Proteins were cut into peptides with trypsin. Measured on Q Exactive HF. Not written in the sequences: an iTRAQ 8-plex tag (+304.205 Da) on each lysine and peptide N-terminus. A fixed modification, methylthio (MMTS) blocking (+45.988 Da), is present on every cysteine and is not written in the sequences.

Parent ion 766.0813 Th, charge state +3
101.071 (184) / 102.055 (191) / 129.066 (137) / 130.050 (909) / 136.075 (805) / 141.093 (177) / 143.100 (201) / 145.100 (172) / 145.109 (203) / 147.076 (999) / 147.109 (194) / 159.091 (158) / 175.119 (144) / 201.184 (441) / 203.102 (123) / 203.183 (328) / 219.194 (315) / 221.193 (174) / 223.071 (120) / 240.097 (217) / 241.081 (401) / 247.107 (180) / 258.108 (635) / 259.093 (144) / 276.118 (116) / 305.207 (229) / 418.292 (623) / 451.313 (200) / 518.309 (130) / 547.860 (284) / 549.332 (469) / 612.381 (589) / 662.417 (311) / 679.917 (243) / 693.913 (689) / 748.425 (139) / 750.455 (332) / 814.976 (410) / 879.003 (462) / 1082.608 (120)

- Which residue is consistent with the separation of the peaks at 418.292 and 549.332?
  The interval measures 131.040 and matches methionine (M), residue mass 131.040.

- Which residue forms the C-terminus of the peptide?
  Glutamine, Q.

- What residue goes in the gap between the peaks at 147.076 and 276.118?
  For a gap of 129.042, the match is glutamate (E), with residue mass 129.043.

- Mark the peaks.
  101.071	imm Q
102.055	imm E
129.066	y1-H2O
130.050	y1-NH3
136.075	imm Y
147.076	y1
258.108	y2-H2O
259.093	y2-NH3
276.118	y2
418.292	b1
547.860	b4++
549.332	b2
612.381	b5++
662.417	b3
693.913	b6++
750.455	b7++
814.976	b8++
879.003	b9++

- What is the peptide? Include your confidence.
  LMIKEYLEQYTEQ, probability 99%

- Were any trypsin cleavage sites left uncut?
  Yes, 1: after K4.

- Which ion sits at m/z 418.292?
  m/z 418.292: b1, the first residue (L), charge 1+.

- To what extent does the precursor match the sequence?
  We calculate m/z 766.0833, so the error is -2.7 ppm.

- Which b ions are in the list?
  b1, b2, b3, b4, b5, b6, b7, b8 and b9.